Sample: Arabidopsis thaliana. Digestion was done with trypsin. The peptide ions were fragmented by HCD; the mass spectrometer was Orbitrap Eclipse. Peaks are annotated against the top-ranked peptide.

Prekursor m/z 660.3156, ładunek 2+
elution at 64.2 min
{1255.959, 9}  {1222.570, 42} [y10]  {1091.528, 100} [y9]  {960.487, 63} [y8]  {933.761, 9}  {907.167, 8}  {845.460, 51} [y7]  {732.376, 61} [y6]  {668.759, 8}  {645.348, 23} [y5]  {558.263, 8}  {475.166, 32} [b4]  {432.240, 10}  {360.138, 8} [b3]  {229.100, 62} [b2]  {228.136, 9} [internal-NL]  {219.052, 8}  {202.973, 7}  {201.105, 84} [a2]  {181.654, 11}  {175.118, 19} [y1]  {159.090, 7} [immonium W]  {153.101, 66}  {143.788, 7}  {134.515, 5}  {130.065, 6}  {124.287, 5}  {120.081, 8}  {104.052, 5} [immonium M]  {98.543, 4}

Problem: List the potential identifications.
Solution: PMMDLSGWNLR
How sure: 99%
Could also be: none found